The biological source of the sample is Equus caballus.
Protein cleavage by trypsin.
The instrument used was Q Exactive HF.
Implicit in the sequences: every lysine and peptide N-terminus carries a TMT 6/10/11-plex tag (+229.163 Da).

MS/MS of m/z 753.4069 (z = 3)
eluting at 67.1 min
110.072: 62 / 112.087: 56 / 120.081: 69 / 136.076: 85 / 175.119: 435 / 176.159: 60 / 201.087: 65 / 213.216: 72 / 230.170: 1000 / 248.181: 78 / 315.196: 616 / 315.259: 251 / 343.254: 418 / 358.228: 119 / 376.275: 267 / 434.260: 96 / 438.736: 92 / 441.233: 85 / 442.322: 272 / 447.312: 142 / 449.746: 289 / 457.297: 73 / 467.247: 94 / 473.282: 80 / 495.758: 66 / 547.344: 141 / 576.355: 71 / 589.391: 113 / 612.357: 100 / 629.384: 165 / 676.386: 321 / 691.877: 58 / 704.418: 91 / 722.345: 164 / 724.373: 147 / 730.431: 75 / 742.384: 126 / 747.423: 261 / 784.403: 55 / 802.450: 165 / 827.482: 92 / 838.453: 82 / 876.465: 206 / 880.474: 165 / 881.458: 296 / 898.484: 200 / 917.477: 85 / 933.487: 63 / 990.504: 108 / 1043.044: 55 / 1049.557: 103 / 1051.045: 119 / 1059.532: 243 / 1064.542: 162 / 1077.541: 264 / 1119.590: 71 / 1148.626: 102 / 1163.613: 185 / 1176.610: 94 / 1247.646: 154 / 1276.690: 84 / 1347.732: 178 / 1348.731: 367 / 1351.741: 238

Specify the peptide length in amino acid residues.
It contains 20 residues.

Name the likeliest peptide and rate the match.
GFLEAEGGSVALPGDGQLRR
Conf.: very strong, 99%

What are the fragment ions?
[(175.119, "y1"), (629.384, "y5"), (315.196, "y5++"), (898.484, "y8"), (449.746, "y8++"), (691.877, "y14++"), (434.260, "b2"), (547.344, "b3"), (676.386, "b4"), (747.423, "b5"), (876.465, "b6"), (933.487, "b7"), (990.504, "b8"), (1077.541, "b9"), (1176.610, "b10"), (1247.646, "b11"), (612.357, "y5-NH3"), (784.403, "y7-NH3"), (880.474, "y8-H2O"), (881.458, "y8-NH3"), (441.233, "y8-NH3++"), (1059.532, "b9-H2O"), (1049.557, "a9"), (1148.626, "a10"), (201.087, "int(EA)"), (112.087, "imm. R-NH3"), (120.081, "imm. F"), (230.170, "tag ion")]

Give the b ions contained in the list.
b2, b3, b4, b5, b6, b7, b8, b9, b10 and b11.

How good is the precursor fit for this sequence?
Against the calculated m/z of 753.4079, the error is -1.3 ppm.